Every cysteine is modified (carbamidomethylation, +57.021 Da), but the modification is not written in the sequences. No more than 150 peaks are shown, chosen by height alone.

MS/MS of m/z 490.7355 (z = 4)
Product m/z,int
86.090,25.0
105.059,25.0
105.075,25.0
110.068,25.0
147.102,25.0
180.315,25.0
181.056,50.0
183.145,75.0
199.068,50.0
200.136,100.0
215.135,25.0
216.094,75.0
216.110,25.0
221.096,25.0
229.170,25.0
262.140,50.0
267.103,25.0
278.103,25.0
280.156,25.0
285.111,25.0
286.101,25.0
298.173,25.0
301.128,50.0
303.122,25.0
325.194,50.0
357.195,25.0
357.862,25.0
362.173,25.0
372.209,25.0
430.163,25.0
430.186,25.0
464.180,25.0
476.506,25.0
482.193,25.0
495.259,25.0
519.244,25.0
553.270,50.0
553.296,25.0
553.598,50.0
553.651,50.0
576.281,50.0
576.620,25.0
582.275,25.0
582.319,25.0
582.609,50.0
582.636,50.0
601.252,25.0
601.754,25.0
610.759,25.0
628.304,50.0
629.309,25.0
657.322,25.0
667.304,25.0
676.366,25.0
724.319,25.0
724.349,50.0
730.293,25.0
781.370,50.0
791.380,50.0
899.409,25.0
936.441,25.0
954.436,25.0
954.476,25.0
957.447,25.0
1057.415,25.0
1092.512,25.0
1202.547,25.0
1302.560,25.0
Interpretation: SQSPINIEHYYHTQDK, 99%
Theoretical neutral mass: 1958.9123 Da
Matched intensity: 30%
Measured neutral mass: 1958.913 Da
Explained peaks:
mz,ion
262.14,y2
628.30,y5
791.38,y6
954.44,y7
610.76,y9²⁺
667.30,y10²⁺
724.32,y11²⁺
553.27,y13³⁺
582.28,y14³⁺
216.09,b2
601.75,y9-H2O²⁺
199.07,b2-NH3
286.10,b3-NH3
495.26,b5-H2O
576.28,b10-H2O²⁺
601.25,internal HYYH
582.61,y14³⁺ M+1
629.31,y5 M+1

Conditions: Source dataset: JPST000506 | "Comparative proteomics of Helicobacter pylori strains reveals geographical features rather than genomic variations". Experimental condition: organism: Helicobacter pylori. Digestion enzyme: trypsin.